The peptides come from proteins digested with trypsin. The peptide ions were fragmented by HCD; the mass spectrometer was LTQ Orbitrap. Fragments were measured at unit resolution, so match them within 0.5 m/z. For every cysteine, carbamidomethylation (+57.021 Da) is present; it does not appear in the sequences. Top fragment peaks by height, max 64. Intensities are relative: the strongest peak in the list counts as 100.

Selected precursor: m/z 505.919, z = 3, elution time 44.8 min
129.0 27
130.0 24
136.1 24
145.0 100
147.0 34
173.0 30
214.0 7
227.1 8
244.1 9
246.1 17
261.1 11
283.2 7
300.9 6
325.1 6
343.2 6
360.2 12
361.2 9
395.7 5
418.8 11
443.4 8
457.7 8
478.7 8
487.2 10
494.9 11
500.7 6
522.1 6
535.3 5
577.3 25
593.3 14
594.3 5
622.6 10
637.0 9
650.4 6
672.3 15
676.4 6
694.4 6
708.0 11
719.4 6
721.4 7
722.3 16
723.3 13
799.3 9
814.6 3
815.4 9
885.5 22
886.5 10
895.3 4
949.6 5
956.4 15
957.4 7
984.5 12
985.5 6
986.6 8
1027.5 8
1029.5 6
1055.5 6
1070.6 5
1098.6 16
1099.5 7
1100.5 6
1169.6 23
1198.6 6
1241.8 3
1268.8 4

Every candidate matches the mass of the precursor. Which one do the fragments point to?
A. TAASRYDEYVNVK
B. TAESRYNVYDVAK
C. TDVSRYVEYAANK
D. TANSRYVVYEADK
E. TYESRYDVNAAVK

A (TAASRYDEYVNVK). Counting the matched b and y ions gives 13 for A, 5 for B, 9 for C, 5 for D and 6 for E.

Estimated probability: 99%
Fragment assignments: y1 = 147.0 | y2 = 246.1 | y3 = 360.2 | y8 = 1029.5 | y9++ = 593.3 | y10++ = 637.0 | y11++ = 672.3 | y12++ = 708.0 | b2 = 173.0 | b5 = 487.2 | y1-H2O = 129.0 | y3-NH3 = 343.2 | b12-H2O++ = 676.4 | a2 = 145.0 | b3 or b5++ = 244.1 | Y immonium = 136.1